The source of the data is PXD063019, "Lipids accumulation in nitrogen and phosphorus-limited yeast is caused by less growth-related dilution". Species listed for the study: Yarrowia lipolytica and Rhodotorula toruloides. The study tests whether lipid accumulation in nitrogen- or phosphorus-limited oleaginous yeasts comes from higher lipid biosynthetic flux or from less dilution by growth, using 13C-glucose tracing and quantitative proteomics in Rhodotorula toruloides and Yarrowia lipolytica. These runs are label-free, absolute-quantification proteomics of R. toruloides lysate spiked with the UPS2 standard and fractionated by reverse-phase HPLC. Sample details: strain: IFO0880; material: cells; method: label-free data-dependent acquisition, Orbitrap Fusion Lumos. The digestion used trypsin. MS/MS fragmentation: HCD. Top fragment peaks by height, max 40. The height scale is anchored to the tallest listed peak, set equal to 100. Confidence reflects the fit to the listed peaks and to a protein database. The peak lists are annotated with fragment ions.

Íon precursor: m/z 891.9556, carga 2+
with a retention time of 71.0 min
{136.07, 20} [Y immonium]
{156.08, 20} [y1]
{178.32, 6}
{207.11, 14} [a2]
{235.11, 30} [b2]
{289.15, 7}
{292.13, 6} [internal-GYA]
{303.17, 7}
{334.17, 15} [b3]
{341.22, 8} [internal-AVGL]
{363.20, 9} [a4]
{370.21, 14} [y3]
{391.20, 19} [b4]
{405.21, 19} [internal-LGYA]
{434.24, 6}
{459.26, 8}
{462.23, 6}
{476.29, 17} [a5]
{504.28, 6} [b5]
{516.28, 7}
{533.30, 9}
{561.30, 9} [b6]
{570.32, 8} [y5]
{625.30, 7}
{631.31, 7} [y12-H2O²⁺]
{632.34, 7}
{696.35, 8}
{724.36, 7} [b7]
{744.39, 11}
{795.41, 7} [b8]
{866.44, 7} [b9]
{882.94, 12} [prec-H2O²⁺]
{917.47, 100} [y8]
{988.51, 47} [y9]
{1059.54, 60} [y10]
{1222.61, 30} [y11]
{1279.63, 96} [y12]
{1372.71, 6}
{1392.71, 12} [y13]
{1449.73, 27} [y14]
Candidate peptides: {"YAVGLGYAAPSYTVTLH": 0.99}
Chemical formula: C84H123N19O24 | Calculated monoisotopic mass: 1781.8988 Da | Explained intensity: 87% | Backbone bonds with an ion: 11 of 16 | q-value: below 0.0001 | Precursor neutral mass: 1781.897 Da | Specificity: one end was not made by the enzyme